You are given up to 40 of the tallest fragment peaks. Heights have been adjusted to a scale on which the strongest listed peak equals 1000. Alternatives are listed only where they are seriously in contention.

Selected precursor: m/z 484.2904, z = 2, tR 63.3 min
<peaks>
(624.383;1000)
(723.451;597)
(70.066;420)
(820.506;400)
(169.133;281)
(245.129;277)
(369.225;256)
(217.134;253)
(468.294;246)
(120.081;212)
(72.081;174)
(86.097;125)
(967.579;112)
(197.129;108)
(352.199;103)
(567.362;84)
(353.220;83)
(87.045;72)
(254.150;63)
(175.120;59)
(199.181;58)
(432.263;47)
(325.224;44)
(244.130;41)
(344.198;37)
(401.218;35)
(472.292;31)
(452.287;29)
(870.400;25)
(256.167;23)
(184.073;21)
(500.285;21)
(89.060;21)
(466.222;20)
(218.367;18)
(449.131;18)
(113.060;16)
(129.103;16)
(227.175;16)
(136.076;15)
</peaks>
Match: FPVGVVPPR, secure, 99%
Theoretical neutral mass: 966.5651 Da | Error: +1.2 ppm | Share of listed intensity explained: 90% | Bond coverage: 7 of 8 | Protein match: Pleckstrin homology domain-containing family A member 5 (PLEKHA5, Q9HAU0) | Position in protein: 844-852 | Organism: Homo sapiens | Neutral mass: 966.566 Da
What each peak is:
70.066  P immonium
72.081  V immonium
120.081  F immonium
169.133  int PV-CO
175.120  y1
197.129  int PV
217.134  a2
245.129  b2
254.150  int PVG
256.167  int VGV
344.198  b3
352.199  y3-NH3
353.220  int PVGV
369.225  y3
401.218  b4
452.287  int PVGVV
468.294  y4
472.292  a5
500.285  b5
567.362  y5
624.383  y6
723.451  y7
820.506  y8
967.579  prec

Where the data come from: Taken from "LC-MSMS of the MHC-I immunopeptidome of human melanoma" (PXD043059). The sample was prepared from Homo sapiens. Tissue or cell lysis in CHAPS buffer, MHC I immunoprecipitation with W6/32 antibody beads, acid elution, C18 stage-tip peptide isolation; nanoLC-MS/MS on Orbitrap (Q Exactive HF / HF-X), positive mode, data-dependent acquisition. The sample: extract: MHC class I immunoprecipitated peptides. Sample preparation did not include digestion with a protease.